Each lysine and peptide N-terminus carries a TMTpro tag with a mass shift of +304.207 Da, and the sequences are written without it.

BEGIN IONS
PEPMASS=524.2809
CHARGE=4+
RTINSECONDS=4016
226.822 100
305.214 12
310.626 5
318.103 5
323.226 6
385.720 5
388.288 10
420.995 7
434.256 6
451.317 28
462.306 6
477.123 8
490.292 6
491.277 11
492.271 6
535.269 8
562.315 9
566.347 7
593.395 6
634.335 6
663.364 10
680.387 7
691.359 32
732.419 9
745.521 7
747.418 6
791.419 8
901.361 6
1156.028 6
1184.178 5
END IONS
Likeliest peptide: EGAELAFTYQNDK
Estimated confidence: 0.99
Matched intensity: 37% | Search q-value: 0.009 | Observed mass: 2093.094 Da | Residues whose order the peaks leave open: L5-Q10
Peak labels: 451.317 y1 | 566.347 y2 | 680.387 y3 | 434.256 b1 | 491.277 b2 | 562.315 b3 | 691.359 b4 | 663.364 y3-NH3 | 791.419 y4-NH3 | 305.214 cleaved tag

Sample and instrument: Digested with trypsin. The peptides were measured on Orbitrap Fusion Lumos.